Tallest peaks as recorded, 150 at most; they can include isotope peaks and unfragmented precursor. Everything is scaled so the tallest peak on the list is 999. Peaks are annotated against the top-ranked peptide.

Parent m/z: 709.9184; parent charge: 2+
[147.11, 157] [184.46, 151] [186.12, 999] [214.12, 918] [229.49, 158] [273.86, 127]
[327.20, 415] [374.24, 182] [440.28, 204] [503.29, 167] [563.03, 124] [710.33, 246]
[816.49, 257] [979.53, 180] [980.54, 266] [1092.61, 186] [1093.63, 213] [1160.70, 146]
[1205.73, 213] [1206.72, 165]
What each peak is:
y1 +K: 147.11
y3 +NI: 374.24
y4 +E: 503.29
y7 +SIL: 816.49
y8 +Y: 979.53
y9 +L: 1092.61
y10 +I: 1205.73
b2 +NV: 214.12
b3 +I: 327.20
b4 +L: 440.28
a2: 186.12
y10 iso1: 1206.72
Leading candidate: NVILYSILENIK
P(correct): 99%
Other possibilities: nothing close
Molecular formula: C66H111N15O19 | Theoretical neutral mass: 1417.8181 Da | Mass error: +2.9 ppm

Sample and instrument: Experimental condition: organism: Plasmodium falciparum; strain: NF54; extract: streptavidin pull-down of biotinylated proteins; method: nanoLC-MS/MS Orbitrap Exploris 480 DDA positive mode. Digested with trypsin. The fragmentation method was HCD.